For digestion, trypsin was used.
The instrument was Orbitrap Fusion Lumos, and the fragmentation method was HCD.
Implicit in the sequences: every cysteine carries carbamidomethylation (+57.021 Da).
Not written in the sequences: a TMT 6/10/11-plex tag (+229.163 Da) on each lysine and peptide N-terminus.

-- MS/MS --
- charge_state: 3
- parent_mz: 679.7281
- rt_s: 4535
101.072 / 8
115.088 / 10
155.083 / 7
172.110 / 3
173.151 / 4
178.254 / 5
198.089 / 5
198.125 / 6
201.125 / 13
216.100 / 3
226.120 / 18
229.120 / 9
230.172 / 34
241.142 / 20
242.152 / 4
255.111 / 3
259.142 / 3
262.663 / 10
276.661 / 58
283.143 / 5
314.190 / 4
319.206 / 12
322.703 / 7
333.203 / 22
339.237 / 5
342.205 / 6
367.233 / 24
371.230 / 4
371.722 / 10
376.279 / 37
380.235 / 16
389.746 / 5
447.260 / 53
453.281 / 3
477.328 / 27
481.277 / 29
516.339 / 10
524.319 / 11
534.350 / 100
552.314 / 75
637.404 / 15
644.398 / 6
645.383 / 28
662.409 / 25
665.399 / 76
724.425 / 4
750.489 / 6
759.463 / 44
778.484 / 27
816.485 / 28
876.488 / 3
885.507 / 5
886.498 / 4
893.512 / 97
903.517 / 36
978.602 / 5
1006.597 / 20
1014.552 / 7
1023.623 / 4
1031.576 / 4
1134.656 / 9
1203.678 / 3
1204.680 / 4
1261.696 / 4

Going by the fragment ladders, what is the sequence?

For precursor m/z 679.7281 and charge 3+: neutral mass 2036.162 Da.

y ladder from the C-terminus, baseline water + proton = 19.018:
y1 376.279: +357.261 = K(+229.16)
y2 477.328: +101.049 = T
y3 534.350: +57.022 = G
y4 662.409: +128.059 = Q
y5 759.463: +97.054 = P
y6 816.485: +57.022 = G
y7 903.517: +87.032 = S
y8 1031.576: +128.059 = Q
Remaining mass between the last y ion and MH+: 1005.59 = an unread stretch

Reading the b ions from the N-terminus, with a proton (1.007) as the start:
b1 367.233: +366.226 = H with the terminal +229.16
b2 481.277: +114.044 = N
b3 552.314: +71.037 = A
b4 665.399: +113.085 = L/I
b5 778.484: +113.085 = L/I
b6 893.512: +115.028 = D
b7 1006.597: +113.085 = L/I
b8 1134.656: +128.059 = Q

For the matched peptide, HNALIDLQSGPQGTK, the calculated mass is 2036.142 Da. The mass differences alone cannot distinguish L from I.

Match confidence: 0.99
Interpreted peaks: 101.072 Q immonium; 155.083 GP internal; 198.089 QS-H2O internal; 198.125 PQ-CO internal; 201.125 ID-CO internal; 216.100 QS internal; 226.120 PQ internal; 229.120 ID internal; 230.172 cleaved tag; 241.142 b(2)(2+); 242.152 LQ internal; 276.661 b(3)(2+); 283.143 GPQ internal; 322.703 y(4)-H2O(2+); 333.203 b(4)(2+); 339.237 a(1); 342.205 LID internal; 367.233 b(1); 371.230 y(5)-H2O(2+); 371.722 y(5)-NH3(2+); 376.279 y(1); 380.235 y(5)(2+); 389.746 b(5)(2+); 447.260 b(6)(2+); 453.281 a(2); 477.328 y(2); 481.277 b(2); 516.339 y(3)-H2O; 524.319 a(3); 534.350 y(3); 552.314 b(3); 637.404 a(4); 644.398 y(4)-H2O; 645.383 y(4)-NH3; 662.409 y(4); 665.399 b(4); 750.489 a(5); 759.463 y(5); 778.484 b(5); 816.485 y(6); 876.488 b(6)-NH3; 885.507 y(7)-H2O; 886.498 y(7)-NH3; 893.512 b(6); 903.517 y(7); 978.602 a(7); 1006.597 b(7); 1014.552 y(8)-NH3; 1031.576 y(8); 1134.656 b(8); 1203.678 b(9)-H2O; 1204.680 b(9)-H2O M+1; 1261.696 b(10)-NH3